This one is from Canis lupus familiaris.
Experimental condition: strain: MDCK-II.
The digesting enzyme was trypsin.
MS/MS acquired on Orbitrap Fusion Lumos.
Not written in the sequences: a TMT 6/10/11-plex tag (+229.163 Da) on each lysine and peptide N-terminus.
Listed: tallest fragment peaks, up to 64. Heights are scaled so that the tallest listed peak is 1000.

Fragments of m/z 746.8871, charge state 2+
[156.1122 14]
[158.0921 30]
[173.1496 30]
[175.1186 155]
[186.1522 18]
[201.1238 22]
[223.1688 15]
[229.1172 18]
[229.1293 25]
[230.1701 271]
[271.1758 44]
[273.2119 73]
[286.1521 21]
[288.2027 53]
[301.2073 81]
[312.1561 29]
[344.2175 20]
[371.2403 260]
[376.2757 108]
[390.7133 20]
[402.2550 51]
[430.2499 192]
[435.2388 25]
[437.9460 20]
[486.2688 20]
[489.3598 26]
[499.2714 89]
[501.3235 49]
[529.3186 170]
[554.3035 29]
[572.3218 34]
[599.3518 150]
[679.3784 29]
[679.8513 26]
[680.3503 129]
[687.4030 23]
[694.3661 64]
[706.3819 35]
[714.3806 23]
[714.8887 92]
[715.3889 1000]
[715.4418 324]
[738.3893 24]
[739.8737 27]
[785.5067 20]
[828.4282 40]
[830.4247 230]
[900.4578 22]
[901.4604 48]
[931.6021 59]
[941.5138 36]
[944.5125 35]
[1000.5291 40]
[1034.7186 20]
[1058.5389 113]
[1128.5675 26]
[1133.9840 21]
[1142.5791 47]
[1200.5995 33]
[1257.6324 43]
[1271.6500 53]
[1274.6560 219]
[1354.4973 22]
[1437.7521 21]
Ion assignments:
- y1, 175.12
- y2, 288.20
- y3, 435.24
- b1, 301.21
- b2, 430.25
- b3, 529.32
- b5, 830.42
- b7, 1058.54
- y1-NH3, 158.09
- y2-NH3, 271.18
- y3-CH4SO, 371.24
- y4-CH4SO, 486.27
- y5-CH4SO, 599.35
- y6-CH4SO, 714.38
- y7-CH4SO, 900.46
- y9-CH4SO, 1128.57
- a1, 273.21
- a2, 402.26
- a3, 501.32
- p-CH4SO++, 714.89
- int. EV-CO, 201.12
- int. EV, 229.12
- cleaved tag, 230.17
Top hit: AEVWDLDM[Oxidation]LR
P(correct): 99%
Modified residues: oxidation on M8
Elemental formula: C63[13C]4H106N15[15N]O20S
Calculated monoisotopic mass: 1491.7595 Da
Protein match: Enhancer of mRNA-decapping protein 4 (EDC4, A0A8C0SNP9)
Position in protein: 265-274
Neutral mass: 1491.760 Da
Residues the ladder does not order: W4-D5, L6-D7